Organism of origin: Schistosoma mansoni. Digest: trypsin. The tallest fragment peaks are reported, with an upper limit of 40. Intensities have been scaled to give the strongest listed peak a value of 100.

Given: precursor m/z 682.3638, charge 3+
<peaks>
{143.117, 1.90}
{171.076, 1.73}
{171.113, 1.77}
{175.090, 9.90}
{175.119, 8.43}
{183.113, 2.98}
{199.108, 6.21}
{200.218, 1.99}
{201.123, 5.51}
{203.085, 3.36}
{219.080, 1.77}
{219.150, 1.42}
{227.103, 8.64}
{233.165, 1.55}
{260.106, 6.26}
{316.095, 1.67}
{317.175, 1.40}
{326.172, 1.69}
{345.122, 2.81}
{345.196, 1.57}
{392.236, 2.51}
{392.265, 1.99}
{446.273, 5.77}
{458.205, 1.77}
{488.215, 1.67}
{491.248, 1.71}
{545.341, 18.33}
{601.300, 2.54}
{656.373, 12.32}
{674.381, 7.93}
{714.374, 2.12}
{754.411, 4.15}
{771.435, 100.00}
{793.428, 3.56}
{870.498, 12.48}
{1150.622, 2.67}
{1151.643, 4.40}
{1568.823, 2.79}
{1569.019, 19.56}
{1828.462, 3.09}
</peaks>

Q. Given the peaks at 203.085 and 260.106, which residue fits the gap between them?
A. The step is 57.021; glycine (G) has residue mass 57.021 and matches it.

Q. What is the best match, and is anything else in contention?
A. AMGLDIVNM(ox)TLVPEVSLAR
Match probability: 99%

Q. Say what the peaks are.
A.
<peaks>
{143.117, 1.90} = int(GL-CO)
{171.076, 1.73} = n/a
{171.113, 1.77} = int(GL)
{175.090, 9.90} = a2+
{175.119, 8.43} = y1+
{183.113, 2.98} = int(SL-H2O)
{199.108, 6.21} = int(PE-CO)
{200.218, 1.99} = n/a
{201.123, 5.51} = int(SL)
{203.085, 3.36} = b2+
{219.080, 1.77} = n/a
{219.150, 1.42} = n/a
{227.103, 8.64} = int(PE)
{233.165, 1.55} = n/a
{260.106, 6.26} = b3+
{316.095, 1.67} = n/a
{317.175, 1.40} = n/a
{326.172, 1.69} = int(VPE)
{345.122, 2.81} = n/a
{345.196, 1.57} = n/a
{392.236, 2.51} = n/a
{392.265, 1.99} = n/a
{446.273, 5.77} = y4+
{458.205, 1.77} = n/a
{488.215, 1.67} = b5+
{491.248, 1.71} = n/a
{545.341, 18.33} = y5+
{601.300, 2.54} = b6+
{656.373, 12.32} = y6-H2O+
{674.381, 7.93} = y6+
{714.374, 2.12} = y13-NH3++
{754.411, 4.15} = y7-NH3+
{771.435, 100.00} = y7+
{793.428, 3.56} = n/a
{870.498, 12.48} = y8+
{1150.622, 2.67} = n/a
{1151.643, 4.40} = n/a
{1568.823, 2.79} = n/a
{1569.019, 19.56} = n/a
{1828.462, 3.09} = n/a
</peaks>